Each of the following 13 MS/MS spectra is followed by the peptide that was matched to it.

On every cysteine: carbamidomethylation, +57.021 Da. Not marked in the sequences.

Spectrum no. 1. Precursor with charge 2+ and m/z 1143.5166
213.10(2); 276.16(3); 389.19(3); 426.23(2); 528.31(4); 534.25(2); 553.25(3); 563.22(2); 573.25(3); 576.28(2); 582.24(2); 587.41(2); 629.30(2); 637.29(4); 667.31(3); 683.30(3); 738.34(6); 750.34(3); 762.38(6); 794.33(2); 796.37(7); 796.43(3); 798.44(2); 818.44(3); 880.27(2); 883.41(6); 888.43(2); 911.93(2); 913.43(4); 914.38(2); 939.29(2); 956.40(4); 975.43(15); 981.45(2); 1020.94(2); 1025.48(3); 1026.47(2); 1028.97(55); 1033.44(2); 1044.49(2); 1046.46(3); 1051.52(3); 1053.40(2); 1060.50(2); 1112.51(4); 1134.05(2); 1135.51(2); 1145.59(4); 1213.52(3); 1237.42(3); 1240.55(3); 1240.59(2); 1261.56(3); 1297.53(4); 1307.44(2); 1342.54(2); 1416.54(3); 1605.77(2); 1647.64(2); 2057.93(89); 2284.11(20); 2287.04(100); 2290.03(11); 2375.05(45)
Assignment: TQPPEEETLSQAPESEEEQK 90%
Ions assigned: 553.25 = b5; 738.34 = y13++; 794.33 = b7-NH3; 975.43 = y8; 1025.48 = b9; 1028.97 = y18++; 1046.46 = y9; 1112.51 = b10; 1240.55 = b11; 1261.56 = y11

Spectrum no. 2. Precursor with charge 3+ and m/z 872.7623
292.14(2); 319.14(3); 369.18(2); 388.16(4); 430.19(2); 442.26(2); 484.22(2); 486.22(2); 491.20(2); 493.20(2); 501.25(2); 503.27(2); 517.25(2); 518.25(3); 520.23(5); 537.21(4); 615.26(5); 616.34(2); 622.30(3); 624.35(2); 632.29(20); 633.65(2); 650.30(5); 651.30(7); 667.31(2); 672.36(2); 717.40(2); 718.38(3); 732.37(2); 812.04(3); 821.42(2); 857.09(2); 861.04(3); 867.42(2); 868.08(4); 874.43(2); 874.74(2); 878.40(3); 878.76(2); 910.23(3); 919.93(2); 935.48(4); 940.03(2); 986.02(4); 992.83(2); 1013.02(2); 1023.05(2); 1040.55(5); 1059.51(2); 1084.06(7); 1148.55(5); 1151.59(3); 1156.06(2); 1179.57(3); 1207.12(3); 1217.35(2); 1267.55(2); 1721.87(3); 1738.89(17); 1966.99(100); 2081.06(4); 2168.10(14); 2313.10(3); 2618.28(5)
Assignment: GFNMSIPMPGHPVNFSSVTLEQAR 90%
Ions assigned: 292.14 = int(PGH); 319.14 = b3; 486.22 = y4-NH3; 503.27 = y4; 520.23 = int(PMPGH); 537.21 = b5; 616.34 = y5; 632.29 = b6-H2O; 650.30 = b6; 717.40 = y6; 821.42 = y15++; 878.40 = b8; 935.48 = y17++; 1040.55 = y19++; 1084.06 = y20++; 1721.87 = y16-NH3; 1738.89 = y16; 1966.99 = y18

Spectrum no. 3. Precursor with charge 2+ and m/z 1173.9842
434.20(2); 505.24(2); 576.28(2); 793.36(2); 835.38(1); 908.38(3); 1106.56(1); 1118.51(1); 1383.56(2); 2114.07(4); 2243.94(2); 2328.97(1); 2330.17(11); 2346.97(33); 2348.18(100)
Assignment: ASGFAAACVESCEVDNECSGVK 90%
Ions assigned: 434.20 = b5; 505.24 = b6; 576.28 = b7; 793.36 = y7; 835.38 = b9; 908.38 = y8; 1383.56 = y12; 2346.97 = precursor

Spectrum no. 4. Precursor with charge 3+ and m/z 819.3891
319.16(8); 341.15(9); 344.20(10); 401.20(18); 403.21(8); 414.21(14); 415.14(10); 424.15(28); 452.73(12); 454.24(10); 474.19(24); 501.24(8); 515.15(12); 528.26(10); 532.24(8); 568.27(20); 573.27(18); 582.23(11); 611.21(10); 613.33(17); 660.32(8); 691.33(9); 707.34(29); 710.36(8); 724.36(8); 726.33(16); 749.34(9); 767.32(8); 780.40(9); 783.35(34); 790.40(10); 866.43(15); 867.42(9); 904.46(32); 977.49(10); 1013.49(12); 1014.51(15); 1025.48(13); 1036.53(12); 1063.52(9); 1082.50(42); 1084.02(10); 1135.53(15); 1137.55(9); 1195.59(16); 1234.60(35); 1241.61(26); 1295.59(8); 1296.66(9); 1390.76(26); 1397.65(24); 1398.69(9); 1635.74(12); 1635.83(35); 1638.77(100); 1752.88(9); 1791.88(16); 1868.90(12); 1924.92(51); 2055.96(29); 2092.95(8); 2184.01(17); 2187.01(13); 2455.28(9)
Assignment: TGLEMGDELLYVCAPGHIMGHR 90%
Ions assigned: 452.73 = y8++; 532.24 = b5; 568.27 = y10++; 613.33 = y5; 904.46 = y8; 1135.53 = y10; 1234.60 = y11; 1397.65 = y12; 1752.88 = y15; 1924.92 = y17; 2055.96 = y18

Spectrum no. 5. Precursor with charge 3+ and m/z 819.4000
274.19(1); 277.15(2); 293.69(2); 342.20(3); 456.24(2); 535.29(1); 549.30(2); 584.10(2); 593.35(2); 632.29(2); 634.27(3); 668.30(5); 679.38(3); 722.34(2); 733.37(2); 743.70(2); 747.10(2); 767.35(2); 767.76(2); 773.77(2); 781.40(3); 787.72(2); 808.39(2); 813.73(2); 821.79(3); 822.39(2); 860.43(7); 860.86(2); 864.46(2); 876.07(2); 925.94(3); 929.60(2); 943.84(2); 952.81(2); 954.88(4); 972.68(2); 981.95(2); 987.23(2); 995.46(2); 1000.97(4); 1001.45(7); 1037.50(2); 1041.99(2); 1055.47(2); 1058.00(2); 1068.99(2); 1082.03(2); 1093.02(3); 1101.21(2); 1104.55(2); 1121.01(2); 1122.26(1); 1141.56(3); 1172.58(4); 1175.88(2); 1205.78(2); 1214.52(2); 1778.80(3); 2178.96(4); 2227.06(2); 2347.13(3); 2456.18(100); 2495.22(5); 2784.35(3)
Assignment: VEILHSGQWGTICDDRWEVR 90%
Ions assigned: 274.19 = y2; 342.20 = b3; 679.38 = b6; 813.73 = precursor-NH3+++; 860.43 = y6; 864.46 = b8; 925.94 = b16-NH3++; 1001.45 = y16++; 1058.00 = y17++; 1141.56 = b19++; 2456.18 = precursor

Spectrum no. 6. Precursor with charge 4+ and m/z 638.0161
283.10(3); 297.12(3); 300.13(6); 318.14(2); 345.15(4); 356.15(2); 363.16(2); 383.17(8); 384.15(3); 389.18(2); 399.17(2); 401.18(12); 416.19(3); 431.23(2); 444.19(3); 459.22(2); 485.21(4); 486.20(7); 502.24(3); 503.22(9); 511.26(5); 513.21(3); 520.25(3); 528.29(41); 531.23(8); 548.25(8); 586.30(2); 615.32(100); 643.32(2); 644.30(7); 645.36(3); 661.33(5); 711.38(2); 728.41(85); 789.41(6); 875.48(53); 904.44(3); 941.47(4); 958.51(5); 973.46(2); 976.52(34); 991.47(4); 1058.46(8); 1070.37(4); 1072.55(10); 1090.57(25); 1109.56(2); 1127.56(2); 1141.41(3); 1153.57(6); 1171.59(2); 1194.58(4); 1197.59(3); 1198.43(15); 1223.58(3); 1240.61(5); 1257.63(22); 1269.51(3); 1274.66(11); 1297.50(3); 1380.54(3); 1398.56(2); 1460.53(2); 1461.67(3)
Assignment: HYCNHNEDAGVTCSDGSDLELR 90%
Ions assigned: 645.36 = y5; 789.41 = y7; 904.44 = y8; 973.46 = y9-H2O; 991.47 = y9; 1070.37 = b8; 1141.41 = b9; 1198.43 = b10; 1269.51 = a11; 1297.50 = b11; 1380.54 = b12-H2O; 1398.56 = b12; 1461.67 = y14-H2O

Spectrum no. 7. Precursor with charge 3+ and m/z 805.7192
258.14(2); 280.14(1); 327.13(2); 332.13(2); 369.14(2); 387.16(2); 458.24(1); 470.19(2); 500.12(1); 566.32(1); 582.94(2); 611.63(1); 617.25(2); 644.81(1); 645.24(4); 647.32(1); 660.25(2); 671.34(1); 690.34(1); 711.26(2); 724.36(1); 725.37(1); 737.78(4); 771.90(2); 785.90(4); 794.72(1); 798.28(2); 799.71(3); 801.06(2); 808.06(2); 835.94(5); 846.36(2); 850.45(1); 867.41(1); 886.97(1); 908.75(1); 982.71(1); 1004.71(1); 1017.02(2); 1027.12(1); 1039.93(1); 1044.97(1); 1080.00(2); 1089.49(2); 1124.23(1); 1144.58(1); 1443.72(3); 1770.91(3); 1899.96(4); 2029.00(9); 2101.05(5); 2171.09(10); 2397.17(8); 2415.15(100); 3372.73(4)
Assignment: EDAAEETVKPGPEEGTLEKEEK 90%
Ions assigned: 258.14 = y2-H2O; 369.14 = b4-H2O; 387.16 = b4; 458.24 = y8-H2O++; 644.81 = y11++; 645.24 = b6; 724.36 = y20+++; 785.90 = y14++; 799.71 = precursor-H2O+++; 1770.91 = y16; 1899.96 = y17; 2029.00 = y18; 2171.09 = y20; 2415.15 = precursor

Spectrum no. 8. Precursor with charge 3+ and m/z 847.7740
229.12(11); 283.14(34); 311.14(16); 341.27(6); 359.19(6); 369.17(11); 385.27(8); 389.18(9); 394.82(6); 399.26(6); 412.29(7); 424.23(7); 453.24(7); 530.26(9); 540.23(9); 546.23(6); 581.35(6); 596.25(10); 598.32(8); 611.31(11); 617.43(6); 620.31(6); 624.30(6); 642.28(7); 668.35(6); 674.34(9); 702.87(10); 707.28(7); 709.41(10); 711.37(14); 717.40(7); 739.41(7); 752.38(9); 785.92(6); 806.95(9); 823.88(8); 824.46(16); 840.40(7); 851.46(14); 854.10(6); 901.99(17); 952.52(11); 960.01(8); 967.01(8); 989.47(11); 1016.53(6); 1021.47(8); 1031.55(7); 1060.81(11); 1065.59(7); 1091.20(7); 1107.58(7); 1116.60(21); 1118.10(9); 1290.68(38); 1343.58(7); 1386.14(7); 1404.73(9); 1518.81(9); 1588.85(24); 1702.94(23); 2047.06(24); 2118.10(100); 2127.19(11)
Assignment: FYIGEMVLAIDSIHQLHYVHR 90%
Ions assigned: 311.14 = b2; 424.23 = b3; 702.87 = y11++; 711.37 = y5; 785.92 = y13-H2O++; 824.46 = y6; 840.40 = b7; 851.46 = y14++; 952.52 = y7; 1107.58 = y19-NH3++; 1404.73 = y11; 1588.85 = y13; 2118.10 = y18

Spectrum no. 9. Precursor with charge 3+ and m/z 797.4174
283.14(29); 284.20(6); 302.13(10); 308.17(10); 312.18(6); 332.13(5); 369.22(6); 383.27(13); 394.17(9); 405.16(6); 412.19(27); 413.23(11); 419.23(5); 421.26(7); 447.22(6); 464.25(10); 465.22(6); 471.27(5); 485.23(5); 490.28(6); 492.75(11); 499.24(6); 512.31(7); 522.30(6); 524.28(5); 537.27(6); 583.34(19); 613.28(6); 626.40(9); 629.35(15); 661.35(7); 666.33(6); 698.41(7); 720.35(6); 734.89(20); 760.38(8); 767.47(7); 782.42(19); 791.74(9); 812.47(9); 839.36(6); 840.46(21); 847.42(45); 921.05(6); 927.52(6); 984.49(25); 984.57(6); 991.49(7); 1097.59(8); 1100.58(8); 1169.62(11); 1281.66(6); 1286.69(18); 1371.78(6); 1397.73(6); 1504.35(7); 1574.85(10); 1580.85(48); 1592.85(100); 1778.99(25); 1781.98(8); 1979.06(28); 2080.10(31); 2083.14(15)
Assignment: FYTAEVVLALDAIHSMGFIHR 99%
Ions assigned: 283.14 = a2; 284.20 = int(VLA); 302.13 = int(TAE); 312.18 = y2; 383.27 = int(VVLA); 394.17 = b3-H2O; 412.19 = b3; 465.22 = b4-H2O; 492.75 = y8++; 629.35 = y5; 760.38 = y6; 782.42 = y14-NH3++; 791.74 = precursor-NH3+++; 840.46 = y15++; 847.42 = y7; 984.49 = y8; 1580.85 = y14; 1778.99 = y16; 1979.06 = y18; 2080.10 = y19

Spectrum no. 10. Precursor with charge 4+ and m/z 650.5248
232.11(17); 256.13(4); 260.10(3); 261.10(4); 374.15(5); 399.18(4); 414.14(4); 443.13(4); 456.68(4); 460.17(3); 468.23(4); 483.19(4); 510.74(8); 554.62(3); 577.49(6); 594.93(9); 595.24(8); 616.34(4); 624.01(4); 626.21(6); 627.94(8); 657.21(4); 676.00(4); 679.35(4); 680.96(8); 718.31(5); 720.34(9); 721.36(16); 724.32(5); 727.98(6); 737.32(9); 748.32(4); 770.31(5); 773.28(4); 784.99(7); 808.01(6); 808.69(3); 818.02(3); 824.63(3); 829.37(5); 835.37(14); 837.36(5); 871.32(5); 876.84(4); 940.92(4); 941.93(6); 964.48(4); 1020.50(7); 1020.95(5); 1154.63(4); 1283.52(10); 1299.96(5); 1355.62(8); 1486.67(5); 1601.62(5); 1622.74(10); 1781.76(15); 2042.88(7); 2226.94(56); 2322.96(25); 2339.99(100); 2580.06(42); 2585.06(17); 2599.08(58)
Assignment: CVNGQCVCHEGFMGKDCKEQR 90%
Ions assigned: 232.11 = a2; 260.10 = b2; 374.15 = b3; 414.14 = b4-NH3; 510.74 = y8++; 680.96 = y16+++; 720.34 = y5; 835.37 = y6; 940.92 = y15++; 1020.50 = y8; 1355.62 = y11; 1781.76 = y14; 2322.96 = y19-NH3; 2339.99 = y19; 2599.08 = precursor

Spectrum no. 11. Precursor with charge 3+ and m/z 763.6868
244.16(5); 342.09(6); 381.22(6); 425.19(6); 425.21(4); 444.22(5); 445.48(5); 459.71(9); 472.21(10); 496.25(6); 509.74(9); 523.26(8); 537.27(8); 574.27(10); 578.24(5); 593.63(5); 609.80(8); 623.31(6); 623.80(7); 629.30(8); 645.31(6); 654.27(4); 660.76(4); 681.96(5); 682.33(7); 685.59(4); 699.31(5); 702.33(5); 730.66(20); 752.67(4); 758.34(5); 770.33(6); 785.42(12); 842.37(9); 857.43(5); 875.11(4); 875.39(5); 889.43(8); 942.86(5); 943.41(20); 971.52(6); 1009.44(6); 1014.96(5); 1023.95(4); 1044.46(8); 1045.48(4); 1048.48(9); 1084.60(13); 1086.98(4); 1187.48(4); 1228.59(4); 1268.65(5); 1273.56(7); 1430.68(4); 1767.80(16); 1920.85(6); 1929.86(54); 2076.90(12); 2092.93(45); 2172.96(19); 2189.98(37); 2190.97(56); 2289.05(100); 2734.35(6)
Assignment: VPYYINHETQTTCWDHPK 99%
Ions assigned: 244.16 = y2; 381.22 = y3; 444.22 = b7++; 472.21 = y7++; 496.25 = y4; 523.26 = b4; 537.27 = int(PYYI); 578.24 = y9-NH3++; 623.31 = b10++; 682.33 = y5; 730.66 = y17+++; 770.33 = y12++; 842.37 = y6; 875.39 = y14-NH3++; 943.41 = y7; 1044.46 = y8; 1086.98 = y17-NH3++; 1273.56 = y10; 1430.68 = b12-NH3; 1929.86 = y15; 2092.93 = y16; 2172.96 = y17-NH3; 2189.98 = y17; 2190.97 = y17 iso1; 2289.05 = precursor

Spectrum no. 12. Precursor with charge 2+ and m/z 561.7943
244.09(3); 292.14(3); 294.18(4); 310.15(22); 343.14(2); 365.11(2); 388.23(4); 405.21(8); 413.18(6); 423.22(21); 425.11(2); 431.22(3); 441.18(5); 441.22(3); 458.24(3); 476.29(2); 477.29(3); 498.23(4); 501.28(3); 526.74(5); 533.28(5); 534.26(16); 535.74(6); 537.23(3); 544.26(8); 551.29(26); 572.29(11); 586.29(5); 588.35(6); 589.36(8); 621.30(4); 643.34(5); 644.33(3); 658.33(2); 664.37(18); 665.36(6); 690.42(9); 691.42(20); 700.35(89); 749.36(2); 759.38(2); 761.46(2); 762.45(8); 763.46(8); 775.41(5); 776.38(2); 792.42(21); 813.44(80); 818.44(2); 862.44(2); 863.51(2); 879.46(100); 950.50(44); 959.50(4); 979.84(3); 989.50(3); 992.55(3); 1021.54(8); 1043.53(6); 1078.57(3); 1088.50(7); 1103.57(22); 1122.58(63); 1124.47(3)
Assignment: TAHLGANPWR 99%
Ions assigned: 292.14 = b3-H2O; 310.15 = b3; 441.22 = y3-NH3; 458.24 = y3; 533.28 = b6-H2O; 551.29 = b6; 572.29 = y4; 643.34 = y5; 700.35 = y6; 813.44 = y7; 950.50 = y8; 1021.54 = y9; 1122.58 = precursor

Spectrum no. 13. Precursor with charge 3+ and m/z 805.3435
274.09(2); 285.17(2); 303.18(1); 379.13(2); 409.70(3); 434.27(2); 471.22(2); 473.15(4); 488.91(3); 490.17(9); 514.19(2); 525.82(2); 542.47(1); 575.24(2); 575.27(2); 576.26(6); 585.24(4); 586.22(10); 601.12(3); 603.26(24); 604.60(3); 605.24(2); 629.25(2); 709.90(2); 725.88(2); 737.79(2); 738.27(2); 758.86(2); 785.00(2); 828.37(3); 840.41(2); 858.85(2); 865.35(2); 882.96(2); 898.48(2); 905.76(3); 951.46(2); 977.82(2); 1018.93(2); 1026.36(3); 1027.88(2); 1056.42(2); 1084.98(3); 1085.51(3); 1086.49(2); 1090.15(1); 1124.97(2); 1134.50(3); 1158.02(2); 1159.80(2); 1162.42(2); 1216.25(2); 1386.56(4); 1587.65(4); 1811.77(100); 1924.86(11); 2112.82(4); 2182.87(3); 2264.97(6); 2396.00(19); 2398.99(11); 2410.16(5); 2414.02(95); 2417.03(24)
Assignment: CSNQLPQSITKMQCCCDAGR 90%
Ions assigned: 285.17 = y3-H2O; 303.18 = y3; 473.15 = b4-NH3; 490.17 = b4; 585.24 = b5-H2O; 586.22 = b5-NH3; 603.26 = b5; 738.27 = y6; 758.86 = b13++; 828.37 = b7; 1026.36 = y8; 1056.42 = b17++; 1386.56 = y11; 1811.77 = y15; 1924.86 = y16; 2182.87 = b18; 2414.02 = precursor

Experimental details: Origin (species): Homo sapiens. Digest: trypsin. The data come from timsTOF Pro. Note that fragments of known charge are reported as if singly charged.